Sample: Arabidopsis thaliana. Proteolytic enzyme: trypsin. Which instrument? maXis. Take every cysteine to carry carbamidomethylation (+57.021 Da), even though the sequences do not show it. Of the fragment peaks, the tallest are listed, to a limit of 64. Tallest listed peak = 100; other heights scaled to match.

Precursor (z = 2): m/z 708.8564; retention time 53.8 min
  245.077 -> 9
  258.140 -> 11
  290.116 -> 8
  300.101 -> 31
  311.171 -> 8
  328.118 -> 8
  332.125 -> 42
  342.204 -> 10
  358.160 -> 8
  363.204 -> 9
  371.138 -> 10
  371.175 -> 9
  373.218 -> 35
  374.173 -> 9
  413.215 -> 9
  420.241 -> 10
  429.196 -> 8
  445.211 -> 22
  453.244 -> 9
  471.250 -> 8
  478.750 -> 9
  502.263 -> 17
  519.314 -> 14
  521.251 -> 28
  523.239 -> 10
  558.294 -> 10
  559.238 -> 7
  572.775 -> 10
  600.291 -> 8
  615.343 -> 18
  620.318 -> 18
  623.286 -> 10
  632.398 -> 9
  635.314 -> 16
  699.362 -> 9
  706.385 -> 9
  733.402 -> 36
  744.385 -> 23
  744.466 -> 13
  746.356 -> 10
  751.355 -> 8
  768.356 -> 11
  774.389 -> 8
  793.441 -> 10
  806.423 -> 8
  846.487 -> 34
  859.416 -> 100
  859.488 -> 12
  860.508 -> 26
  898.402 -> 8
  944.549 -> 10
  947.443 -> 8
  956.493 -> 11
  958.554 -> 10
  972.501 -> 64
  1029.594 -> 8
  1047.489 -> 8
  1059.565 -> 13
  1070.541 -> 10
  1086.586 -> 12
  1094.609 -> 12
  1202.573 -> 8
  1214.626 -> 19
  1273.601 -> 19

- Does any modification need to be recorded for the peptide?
  No, none.

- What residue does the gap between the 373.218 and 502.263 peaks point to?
  Peak-to-peak difference 129.045; matches glutamate (E), residue mass 129.043.

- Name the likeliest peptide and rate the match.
    AMELIDELEPTR (0.99)

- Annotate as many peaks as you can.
  859.42 y7, 972.50 y8, 332.13 b3, 373.22 y3, 744.39 y6, 445.21 b4, 1214.63 y10, 615.34 y5, 502.26 y4, 342.20 int LID, 558.29 b5, 374.17 int MEL, 358.16 int IDE
Probably mixed in: EVDEVLLVGGMTR [z=2] - 521.25 y5, 620.32 y6, 733.40 y7, 846.49 y8